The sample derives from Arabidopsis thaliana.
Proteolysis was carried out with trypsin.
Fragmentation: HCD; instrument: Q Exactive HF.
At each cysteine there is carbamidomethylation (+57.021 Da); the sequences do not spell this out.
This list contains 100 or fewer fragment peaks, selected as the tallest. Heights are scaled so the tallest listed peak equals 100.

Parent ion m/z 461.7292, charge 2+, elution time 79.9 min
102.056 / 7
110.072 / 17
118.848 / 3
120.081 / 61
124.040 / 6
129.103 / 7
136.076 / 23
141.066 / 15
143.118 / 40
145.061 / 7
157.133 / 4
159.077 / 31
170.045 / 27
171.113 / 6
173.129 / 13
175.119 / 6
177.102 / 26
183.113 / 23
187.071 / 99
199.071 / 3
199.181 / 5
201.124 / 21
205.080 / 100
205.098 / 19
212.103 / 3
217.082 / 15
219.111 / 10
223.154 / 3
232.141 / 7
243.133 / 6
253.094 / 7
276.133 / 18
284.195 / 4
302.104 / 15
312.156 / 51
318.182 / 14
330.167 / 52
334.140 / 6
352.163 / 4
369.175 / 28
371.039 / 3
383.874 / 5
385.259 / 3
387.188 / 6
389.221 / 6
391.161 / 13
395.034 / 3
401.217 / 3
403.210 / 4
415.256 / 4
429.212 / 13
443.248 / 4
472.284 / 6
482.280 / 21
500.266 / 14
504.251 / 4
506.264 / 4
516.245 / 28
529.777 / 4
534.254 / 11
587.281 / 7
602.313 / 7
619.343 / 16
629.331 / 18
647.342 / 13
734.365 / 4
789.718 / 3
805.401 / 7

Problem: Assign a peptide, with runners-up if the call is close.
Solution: LSELGFADA
P(correct): 99%
Next best: none close

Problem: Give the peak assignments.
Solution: 102.06 Imm-E | 120.08 Imm-F | 143.12 int(LG-28) | 171.11 int(LG) | 173.13 a2 | 177.10 int(GF-28) | 183.11 b2-18 | 187.07 y2-18 | 199.07 int(SE-18) | 201.12 b2 | 205.08 y2 | 205.10 int(GF) | 217.08 int(SE) | 219.11 int(FA) | 243.13 int(EL) | 276.13 int(GFA) | 312.16 b3-18 | 318.18 int(LGF) | 330.17 b3 | 334.14 int(FAD) | 387.19 int(SELG) | 389.22 int(LGFA) | 391.16 int(GFAD) | 415.26 a4 | 443.25 b4 | 500.27 b5 | 619.34 a6 | 629.33 b6-18 | 647.34 b6